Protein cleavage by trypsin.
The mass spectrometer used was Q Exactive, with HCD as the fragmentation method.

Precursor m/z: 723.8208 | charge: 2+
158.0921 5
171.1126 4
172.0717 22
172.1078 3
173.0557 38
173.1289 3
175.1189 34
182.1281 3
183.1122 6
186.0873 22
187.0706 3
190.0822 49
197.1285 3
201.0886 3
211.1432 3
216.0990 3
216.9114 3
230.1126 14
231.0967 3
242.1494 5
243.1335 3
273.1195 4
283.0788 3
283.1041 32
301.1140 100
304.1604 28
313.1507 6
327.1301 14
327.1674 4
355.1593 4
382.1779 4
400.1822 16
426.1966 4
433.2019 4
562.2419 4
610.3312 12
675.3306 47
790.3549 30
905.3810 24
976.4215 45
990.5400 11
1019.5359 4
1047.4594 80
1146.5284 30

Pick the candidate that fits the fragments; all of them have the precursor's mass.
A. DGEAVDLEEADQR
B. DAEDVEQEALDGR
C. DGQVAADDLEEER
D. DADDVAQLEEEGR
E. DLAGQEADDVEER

Candidate C. Totals of matched b and y ions: 2 for A, 2 for B, 13 for C, 2 for D and 3 for E.

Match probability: 0.99
Peak annotations:
- 301.1140: b3
- 1047.4594: y9
- 675.3306: y5
- 976.4215: y8
- 173.0557: b2
- 175.1189: y1
- 283.1041: b3-18
- 790.3549: y6
- 1146.5284: y10
- 304.1604: y2
- 905.3810: y7
- 186.0873: int GQ
- 400.1822: b4
- 242.1494: int VAA
- 158.0921: y1-17
- 273.1195: a3
- 171.1126: int VA
- 562.2419: y4
- 433.2019: y3
- 187.0706: int AD
- 243.1335: int LE